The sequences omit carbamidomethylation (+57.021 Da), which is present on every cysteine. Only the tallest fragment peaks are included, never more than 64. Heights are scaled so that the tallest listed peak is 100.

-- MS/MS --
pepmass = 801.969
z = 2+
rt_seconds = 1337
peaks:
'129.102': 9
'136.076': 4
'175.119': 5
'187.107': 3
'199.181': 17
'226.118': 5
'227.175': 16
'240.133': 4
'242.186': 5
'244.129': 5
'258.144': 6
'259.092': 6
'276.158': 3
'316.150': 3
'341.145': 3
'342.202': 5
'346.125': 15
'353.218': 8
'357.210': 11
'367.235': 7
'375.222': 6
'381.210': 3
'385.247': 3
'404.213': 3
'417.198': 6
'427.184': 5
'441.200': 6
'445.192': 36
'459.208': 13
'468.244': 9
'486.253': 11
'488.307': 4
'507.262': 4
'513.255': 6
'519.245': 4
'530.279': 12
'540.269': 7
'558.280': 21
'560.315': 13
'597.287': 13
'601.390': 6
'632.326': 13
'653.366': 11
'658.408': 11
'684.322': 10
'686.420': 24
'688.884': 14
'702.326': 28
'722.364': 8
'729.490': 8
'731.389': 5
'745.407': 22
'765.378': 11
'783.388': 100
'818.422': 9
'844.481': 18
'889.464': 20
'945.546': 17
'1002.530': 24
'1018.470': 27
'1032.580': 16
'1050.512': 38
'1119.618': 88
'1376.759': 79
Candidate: LIASVSSTDKIIVEK [99%]
Elemental formula: C71H127N17O24; Explained intensity: 35%; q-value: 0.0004; Protein match: UDP-glucose 6-dehydrogenase (PPAR00522_LOCUS13861, A0A7S0YIZ8); Protein positions: 111-125
Peak labels: y1-H2O = 129.10, a2 = 199.18, b2 = 227.18, y2-H2O = 258.14, y2 = 276.16, int. IVE = 342.20, y3-H2O = 357.21, b4-H2O = 367.24, y3 = 375.22, b4 = 385.25, y4 = 488.31, y10++ = 560.32, y5 = 601.39, y12++ = 653.37, y13++ = 688.88, y6 = 729.49, y9 = 1032.58, y10 = 1119.62, y13 = 1376.76

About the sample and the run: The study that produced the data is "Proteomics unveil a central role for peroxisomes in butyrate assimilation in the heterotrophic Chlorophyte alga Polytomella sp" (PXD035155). The analysed material came from Polytomella sp. SAG 198.80. Conditions of this sample: strain: SAG 198.80; material: cells; medium: HAP medium with acetate (1 gC/L); time: exponential growth phase. Cleaved with trypsin. Instrument for these spectra: Q Exactive HF.